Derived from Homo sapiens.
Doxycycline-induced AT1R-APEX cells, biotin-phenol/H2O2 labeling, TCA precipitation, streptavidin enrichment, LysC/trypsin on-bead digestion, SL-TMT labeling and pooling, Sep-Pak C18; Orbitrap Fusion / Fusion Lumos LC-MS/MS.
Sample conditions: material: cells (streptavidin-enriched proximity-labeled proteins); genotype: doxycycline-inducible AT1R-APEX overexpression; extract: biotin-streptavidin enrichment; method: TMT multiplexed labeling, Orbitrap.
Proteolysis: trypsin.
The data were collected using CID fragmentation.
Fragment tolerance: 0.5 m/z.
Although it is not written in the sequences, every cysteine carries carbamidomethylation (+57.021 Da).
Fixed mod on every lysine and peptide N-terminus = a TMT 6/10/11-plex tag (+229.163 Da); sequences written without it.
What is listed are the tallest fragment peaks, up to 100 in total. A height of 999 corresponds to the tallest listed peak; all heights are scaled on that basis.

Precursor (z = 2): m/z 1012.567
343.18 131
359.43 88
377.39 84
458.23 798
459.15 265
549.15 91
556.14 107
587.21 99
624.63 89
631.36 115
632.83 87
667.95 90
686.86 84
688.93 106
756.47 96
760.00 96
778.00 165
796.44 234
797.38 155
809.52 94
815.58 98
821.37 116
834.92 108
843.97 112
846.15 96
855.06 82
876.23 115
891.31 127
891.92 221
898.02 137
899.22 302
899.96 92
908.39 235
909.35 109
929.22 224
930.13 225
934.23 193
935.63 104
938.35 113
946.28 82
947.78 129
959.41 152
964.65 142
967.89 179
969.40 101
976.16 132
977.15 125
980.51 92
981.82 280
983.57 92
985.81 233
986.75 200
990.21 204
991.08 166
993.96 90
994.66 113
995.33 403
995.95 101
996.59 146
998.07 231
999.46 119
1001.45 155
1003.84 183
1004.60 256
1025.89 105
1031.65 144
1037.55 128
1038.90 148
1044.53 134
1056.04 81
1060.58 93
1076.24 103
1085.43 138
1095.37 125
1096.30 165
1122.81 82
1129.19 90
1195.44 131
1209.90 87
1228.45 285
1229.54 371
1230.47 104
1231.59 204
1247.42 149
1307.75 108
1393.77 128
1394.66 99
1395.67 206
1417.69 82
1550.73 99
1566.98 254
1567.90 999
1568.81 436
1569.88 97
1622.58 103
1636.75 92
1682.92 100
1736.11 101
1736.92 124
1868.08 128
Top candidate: LDPIQPSDVLSLLDNR
Conf.: probable
PTMs: only the fixed ones
Calculated monoisotopic mass: 2023.1153 Da
Share of listed intensity explained: 19%
Backbone bonds with an ion: 7 of 15
Taxon: Homo sapiens
Peak labels:
b1 343.18
b2 458.23
b2 isotope 459.15
b5 796.44
b5 isotope 797.38
b7 980.51
prec-H2O++ 1003.84
y9 1044.53
b8 1095.37
y11 1228.45
b10 1307.75
y14 1566.98
b14 1736.11
b14 isotope 1736.92